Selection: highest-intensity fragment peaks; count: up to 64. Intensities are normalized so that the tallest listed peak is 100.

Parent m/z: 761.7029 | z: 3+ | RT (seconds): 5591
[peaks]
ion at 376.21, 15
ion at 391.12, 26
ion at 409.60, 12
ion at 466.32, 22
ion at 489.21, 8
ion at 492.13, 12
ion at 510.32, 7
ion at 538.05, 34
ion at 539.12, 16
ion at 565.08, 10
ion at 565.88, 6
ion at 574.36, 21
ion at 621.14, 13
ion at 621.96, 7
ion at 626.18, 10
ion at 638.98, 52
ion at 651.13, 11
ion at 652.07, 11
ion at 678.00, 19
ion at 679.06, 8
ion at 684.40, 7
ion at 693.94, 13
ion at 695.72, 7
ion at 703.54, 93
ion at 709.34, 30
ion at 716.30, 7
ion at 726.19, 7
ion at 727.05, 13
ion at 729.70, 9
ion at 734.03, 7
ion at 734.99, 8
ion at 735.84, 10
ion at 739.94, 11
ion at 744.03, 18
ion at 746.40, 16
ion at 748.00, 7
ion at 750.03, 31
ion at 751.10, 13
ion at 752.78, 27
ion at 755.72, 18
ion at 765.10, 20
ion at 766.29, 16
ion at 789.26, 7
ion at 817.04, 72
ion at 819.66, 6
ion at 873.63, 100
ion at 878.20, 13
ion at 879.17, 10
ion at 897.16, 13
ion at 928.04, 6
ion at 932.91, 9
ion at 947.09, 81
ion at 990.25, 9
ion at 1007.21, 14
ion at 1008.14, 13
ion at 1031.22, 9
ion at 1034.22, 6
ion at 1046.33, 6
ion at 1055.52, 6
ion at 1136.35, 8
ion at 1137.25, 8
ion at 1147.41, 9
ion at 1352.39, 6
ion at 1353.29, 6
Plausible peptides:
- (+229.16)-AHGC(+57.02)YLSEEELNIFSER, 0.99
Elemental formula: C96[13C]4H152N25[15N]O33S
Theoretical neutral mass: 2282.0840 Da
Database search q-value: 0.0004
Measured neutral mass: 2282.087 Da
Peptide ends: one end was not made by the enzyme
Matched peaks: y3 (391.12) | b5++ (409.60) | b6++ (466.32) | y4 (538.05) | y4 isotope (539.12) | b8-H2O++ (565.08) | b8++ (574.36) | b9++ (638.98) | y5 (651.13) | b10++ (703.54) | precursor-H2O+++ (755.72) | y6 (765.10) | b12++ (817.04) | b13++ (873.63) | y7 (878.20) | b14++ (947.09) | y8 (1007.21) | y9 (1136.35) | b8 (1147.41) | y11 (1352.39) | y11 isotope (1353.29)

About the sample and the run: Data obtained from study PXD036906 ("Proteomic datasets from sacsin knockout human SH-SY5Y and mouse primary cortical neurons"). The sample comes from Mus musculus. Cleaved with trypsin. Fragmented by CID. Fragment masses are of low resolution, good to about 0.5 m/z.